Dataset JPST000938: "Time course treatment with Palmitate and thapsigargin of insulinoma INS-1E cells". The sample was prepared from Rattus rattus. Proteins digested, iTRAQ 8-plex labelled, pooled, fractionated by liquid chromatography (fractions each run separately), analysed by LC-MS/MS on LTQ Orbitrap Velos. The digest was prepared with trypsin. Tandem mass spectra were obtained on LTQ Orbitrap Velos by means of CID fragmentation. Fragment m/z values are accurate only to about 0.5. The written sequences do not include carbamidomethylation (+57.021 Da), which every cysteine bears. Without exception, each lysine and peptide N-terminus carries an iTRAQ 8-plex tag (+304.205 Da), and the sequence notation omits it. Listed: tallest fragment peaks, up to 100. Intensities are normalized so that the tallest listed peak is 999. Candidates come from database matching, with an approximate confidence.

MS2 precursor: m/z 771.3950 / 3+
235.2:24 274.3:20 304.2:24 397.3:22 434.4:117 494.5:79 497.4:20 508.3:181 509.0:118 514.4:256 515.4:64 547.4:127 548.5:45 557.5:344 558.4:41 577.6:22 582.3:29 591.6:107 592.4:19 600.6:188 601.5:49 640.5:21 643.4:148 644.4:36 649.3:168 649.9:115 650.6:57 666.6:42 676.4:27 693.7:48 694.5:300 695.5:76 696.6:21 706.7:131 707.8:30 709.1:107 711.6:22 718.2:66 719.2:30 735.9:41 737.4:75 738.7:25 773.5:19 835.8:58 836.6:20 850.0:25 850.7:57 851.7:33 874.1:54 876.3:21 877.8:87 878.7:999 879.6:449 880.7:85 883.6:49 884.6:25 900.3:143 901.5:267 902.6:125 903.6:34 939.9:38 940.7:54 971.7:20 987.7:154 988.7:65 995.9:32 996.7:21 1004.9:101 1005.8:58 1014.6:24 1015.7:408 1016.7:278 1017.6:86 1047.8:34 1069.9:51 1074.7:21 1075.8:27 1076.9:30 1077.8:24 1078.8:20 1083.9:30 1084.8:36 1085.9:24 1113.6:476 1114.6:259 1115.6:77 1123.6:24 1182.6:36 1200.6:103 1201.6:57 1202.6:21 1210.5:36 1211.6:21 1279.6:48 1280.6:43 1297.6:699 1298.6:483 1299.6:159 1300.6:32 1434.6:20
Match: ELFALHPSPDEEEPIER [firm]
Mods: only the fixed ones; Calculated mass: 2311.1639 Da; Explained intensity: 74%; Precursor neutral mass: 2311.163 Da; Order not fixed by the main ion series: A4-L5, P14-I15, E16-R17
Ions assigned: 878.7 b5+ | 1297.6 y11+ | 1298.6 y11+ 13C | 1113.6 y9+ | 879.6 b5+ 13C | 1015.7 b6+ | 557.5 y9++ | 694.5 b3+ | 1016.7 b6+ 13C | 901.5 y7+ | 1114.6 y9+ 13C | 514.4 y4+ | 600.6 b8++ | 508.3 b6++ | 649.3 y11++ | 987.7 a6+ | 643.4 y5+ | 900.3 b13++ | 706.7 b10++ | 547.4 b2+ | 902.6 y7+ 13C | 509.0 y8++ | 434.4 b1+ | 591.6 b8-H2O++ | 1200.6 y10+ | 1004.9 b15++ | 695.5 b3+ 13C | 515.4 y4+ 13C | 1201.6 y10+ 13C | 548.5 b2+ 13C | 666.6 a3+ | 644.4 y5+ 13C | 1182.6 y10-H2O+ | 676.4 b3-H2O+ | 304.2 y2+ | 1434.6 y12+